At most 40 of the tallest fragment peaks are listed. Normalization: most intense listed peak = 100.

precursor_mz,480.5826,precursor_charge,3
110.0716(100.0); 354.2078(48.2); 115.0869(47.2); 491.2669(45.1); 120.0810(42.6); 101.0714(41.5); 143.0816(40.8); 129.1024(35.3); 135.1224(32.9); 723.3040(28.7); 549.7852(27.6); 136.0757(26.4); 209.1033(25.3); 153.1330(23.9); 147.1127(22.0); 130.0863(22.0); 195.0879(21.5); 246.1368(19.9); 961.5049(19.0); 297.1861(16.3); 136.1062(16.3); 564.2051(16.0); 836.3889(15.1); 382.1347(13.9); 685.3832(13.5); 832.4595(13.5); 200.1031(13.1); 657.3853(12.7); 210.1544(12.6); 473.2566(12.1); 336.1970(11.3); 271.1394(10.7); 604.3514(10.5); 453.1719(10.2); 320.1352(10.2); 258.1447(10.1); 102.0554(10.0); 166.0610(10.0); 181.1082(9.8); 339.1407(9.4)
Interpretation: AAQAHEDIIHGSGK[Label:13C(6)] [near certain, 99%]
Modifications: a heavy SILAC label on K14
Chemical formula: C54[13C]6H96N20O21
Theoretical neutral mass: 1438.7260 Da
Mass error: -0.0 ppm
Explained intensity: 76%
Backbone bonds with an ion: 12 of 13
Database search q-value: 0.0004
Protein: Quinone oxidoreductase (Cryz, P47199)
Residues: 310-323
Neutral mass: 1438.726 Da
Residues whose order the peaks leave open: none
Peak assignments:
153.1330  y1
210.1544  y2
297.1861  y3
354.2078  y4
491.2669  y5
246.1368  y5 2+
604.3514  y6
832.4595  y8
961.5049  y9
549.7852  y10 2+
143.0816  b2
271.1394  b3
723.3040  b7
836.3889  b8
135.1224  y1-H2O
136.1062  y1-NH3
336.1970  y4-H2O
473.2566  y5-H2O
115.0869  a2
181.1082  int(AH-CO)
195.0879  int(HG)
200.1031  int(AQ)
209.1033  int(AH)
339.1407  int(HGSG)
382.1347  int(HED)
453.1719  int(AHED)
101.0714  Imm-Q
102.0554  Imm-E
110.0716  Imm-H

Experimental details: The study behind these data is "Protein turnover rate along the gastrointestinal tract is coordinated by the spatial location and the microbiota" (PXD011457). This sample is of Mus musculus origin. The study measures protein turnover and expression of intestinal epithelial cell proteins in mice by in vivo stable isotope labelling over time. Five intestinal segments are compared, and germ-free mice are compared with conventionally raised mice. The sample: treatment: germ-free. The sample was digested using trypsin. Fragment ions were generated by HCD.